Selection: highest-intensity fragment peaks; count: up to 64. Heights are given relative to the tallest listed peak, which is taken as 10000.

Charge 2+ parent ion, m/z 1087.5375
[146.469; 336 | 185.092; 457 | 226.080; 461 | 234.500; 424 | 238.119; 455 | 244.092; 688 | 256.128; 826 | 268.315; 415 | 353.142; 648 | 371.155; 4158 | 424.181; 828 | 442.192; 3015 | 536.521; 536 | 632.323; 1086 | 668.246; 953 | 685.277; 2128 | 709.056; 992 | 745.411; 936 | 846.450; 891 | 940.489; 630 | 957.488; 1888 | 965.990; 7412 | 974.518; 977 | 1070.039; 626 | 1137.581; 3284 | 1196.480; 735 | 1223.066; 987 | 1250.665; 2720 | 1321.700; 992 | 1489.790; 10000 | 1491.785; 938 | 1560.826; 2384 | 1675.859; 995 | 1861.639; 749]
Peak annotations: 185.092: int PS; 226.080: b2-H2O; 238.119: int PSA-H2O; 244.092: b2; 256.128: int PSA; 371.155: int PSAD; 442.192: int PSADA; 632.323: y5; 668.246: b7-NH3; 685.277: b7; 745.411: y6; 846.450: y7; 957.488: y8-NH3; 965.990: y18^2; 974.518: y8; 1137.581: y9; 1250.665: y10; 1321.700: y11; 1489.790: y13; 1560.826: y14; 1675.859: y15
Proposed peptide: NEPSADAPAALYQTIEENIK
Match probability: 99%
Calculated monoisotopic mass: 2173.0539 Da; Explained intensity: 84%; Measured neutral mass: 2173.060 Da

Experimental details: Taxonomy: Homo sapiens. Fragmentation type: HCD.